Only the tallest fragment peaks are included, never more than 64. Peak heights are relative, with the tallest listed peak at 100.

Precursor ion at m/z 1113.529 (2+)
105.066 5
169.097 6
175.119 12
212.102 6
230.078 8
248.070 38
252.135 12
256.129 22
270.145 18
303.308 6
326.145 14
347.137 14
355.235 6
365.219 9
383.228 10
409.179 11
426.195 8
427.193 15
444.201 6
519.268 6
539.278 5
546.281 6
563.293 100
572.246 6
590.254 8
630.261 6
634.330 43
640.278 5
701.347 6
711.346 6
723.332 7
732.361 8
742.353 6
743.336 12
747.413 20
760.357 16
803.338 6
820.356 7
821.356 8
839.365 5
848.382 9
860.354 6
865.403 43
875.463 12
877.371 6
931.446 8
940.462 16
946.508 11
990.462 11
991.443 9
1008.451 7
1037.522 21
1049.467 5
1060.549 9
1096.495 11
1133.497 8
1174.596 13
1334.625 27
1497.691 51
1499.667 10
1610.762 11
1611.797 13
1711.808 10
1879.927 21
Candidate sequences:
1) SC[Carbamidomethyl]VPATIYC[Carbamidomethyl]NNAQLAPYQR	secure, 99%
Modified residues: carbamidomethylation on C2 and carbamidomethylation on C9
Chemical formula: C95H148N28O30S2
Explained intensity: 54%
Bond coverage: 14 of 18
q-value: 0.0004
Measured neutral mass: 2225.043 Da
Peptide ends: one end was not made by the enzyme
Peak assignments: y1 = 175.119; y4 = 563.293; y5 = 634.330; y6 = 747.413; y7 = 875.463; y8 = 946.508; y9 = 1060.549; y10 = 1174.596; y11 = 1334.625; y12 = 1497.691; y13 = 1610.762; y14 = 1711.808; y16 = 1879.927; y16++ = 940.462; b2 = 248.070; b3 = 347.137; y16-H2O++ = 931.446; b7-H2O = 711.346; internal PA = 169.097; internal PAT-H2O = 252.135; internal PAT = 270.145; internal PATI = 383.228

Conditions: The peptides result from digestion with trypsin. Fragmentation: HCD.